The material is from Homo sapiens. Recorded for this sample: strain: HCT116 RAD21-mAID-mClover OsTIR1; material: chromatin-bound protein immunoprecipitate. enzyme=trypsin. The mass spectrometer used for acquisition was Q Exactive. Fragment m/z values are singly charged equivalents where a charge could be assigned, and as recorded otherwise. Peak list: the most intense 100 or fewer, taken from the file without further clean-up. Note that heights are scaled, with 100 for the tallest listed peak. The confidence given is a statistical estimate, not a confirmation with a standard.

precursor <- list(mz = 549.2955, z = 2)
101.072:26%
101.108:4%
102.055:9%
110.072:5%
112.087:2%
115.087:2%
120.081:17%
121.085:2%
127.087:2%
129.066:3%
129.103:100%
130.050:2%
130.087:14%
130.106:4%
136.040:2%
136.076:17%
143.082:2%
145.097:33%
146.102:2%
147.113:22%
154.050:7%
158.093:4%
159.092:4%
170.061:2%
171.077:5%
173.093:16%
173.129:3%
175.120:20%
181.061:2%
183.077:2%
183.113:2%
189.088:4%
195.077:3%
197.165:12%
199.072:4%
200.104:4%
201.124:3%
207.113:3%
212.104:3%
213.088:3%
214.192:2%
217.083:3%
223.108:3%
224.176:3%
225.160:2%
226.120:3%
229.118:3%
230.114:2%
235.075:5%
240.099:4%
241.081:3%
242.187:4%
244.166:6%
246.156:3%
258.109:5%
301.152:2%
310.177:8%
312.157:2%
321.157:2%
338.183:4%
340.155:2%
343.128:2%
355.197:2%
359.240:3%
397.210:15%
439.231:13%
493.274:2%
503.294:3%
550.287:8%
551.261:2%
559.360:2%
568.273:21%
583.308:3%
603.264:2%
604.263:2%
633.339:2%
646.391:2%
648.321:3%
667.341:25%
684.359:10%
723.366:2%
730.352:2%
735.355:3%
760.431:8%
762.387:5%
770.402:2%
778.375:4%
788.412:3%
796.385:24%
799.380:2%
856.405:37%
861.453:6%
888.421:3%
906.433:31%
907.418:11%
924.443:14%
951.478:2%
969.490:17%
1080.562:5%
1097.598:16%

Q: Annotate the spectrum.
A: 129.103 y1-H2O, 856.405 y8, 147.113 y1, 136.076 immonium Y, 969.490 y9, 397.210 y3, 130.087 y1-NH3, 684.359 y6, 310.177 y2, 101.108 a1, 130.106 y1-H2O 13C, 242.187 b2, 583.308 y5, 224.176 b2-H2O, 788.412 b8, 799.380 y7, 951.478 b9, 770.402 b8-H2O, 225.160 b2-NH3, 214.192 a2

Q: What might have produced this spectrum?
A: KIGDTSVSYK - 99%

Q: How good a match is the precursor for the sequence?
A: The mass error is 0.0 ppm, as the calculated m/z is 549.2955.

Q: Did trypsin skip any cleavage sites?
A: 1; cleavage was missed after K1.

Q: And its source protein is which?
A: Lamin-B1 (LMNB1, P20700), residues 474 to 483.